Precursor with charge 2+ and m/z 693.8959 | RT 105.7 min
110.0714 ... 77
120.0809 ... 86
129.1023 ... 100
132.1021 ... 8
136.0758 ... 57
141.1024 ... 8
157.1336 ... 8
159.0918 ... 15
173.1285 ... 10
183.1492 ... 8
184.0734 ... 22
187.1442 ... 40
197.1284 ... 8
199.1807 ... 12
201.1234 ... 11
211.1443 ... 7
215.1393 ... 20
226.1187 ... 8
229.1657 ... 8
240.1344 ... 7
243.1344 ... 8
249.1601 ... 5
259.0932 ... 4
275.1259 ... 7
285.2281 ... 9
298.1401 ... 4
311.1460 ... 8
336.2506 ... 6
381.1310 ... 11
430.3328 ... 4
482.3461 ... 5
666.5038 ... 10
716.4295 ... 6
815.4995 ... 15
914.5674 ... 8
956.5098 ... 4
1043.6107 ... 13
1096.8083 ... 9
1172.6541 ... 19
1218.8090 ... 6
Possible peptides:
- TLEEVVERLLSV | 0.99
Modifications: none; Chemical formula: C61H107N15O21; Calculated monoisotopic mass: 1385.7766 Da; Precursor error: +0.5 ppm; Backbone bonds with an ion: 6 of 11; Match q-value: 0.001; Observed mass: 1385.777 Da
Fragment matches:
m/z 187.14: a2
m/z 197.13: b2-H2O
m/z 215.14: b2
m/z 716.43: y6
m/z 815.50: y7
m/z 914.57: y8
m/z 956.51: b8
m/z 1043.61: y9
m/z 1172.65: y10

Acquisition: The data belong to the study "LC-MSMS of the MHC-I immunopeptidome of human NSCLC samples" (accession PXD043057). In terms of species, the sample is from Homo sapiens. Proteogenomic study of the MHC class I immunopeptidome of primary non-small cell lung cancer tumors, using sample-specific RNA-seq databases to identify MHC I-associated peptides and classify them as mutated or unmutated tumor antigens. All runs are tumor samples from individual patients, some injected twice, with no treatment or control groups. Conditions of this sample: material: lung tumor tissue; clinical group: non-small cell lung carcinoma; extract: MHC class I immunoprecipitation (W6/32), eluted peptides. Proteolytic digestion was not part of the sample preparation. Spectra were acquired on orbitrap.